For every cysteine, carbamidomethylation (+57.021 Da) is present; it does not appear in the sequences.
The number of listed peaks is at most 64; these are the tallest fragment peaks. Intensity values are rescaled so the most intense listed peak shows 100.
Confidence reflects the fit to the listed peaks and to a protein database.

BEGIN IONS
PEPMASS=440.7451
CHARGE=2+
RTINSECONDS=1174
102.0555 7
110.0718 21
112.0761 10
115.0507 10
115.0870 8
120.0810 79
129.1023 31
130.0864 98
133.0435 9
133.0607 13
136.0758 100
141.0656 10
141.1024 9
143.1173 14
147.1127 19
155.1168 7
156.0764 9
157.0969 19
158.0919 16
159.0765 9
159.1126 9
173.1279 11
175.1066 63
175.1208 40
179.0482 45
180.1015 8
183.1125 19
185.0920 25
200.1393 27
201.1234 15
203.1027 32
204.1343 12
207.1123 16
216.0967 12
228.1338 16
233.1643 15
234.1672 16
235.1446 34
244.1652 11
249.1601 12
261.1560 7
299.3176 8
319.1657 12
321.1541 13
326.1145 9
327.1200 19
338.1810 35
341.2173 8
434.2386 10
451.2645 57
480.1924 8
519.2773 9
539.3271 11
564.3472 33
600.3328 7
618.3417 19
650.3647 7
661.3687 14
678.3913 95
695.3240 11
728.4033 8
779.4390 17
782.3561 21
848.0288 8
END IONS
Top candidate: TTNIIYR, strong
PTMs: none | Elemental formula: C39H65N11O12 | Monoisotopic mass: 879.4814 Da | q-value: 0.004
Marked peaks: y1+ at 175.1208 | y2+ at 338.1810 | y3+ at 451.2645 | y4+ at 564.3472 | y5+ at 678.3913 | y6+ at 779.4390 | b2+ at 203.1027 | y1-NH3+ at 158.0919 | y2-NH3+ at 321.1541 | y3-NH3+ at 434.2386 | y5-NH3+ at 661.3687 | b2-H2O+ at 185.0920 | a2+ at 175.1066 | int NII at 341.2173 | imm. Y at 136.0758

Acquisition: Digest: trypsin. Spectra were acquired by HCD fragmentation; the instrument was Q Exactive HF.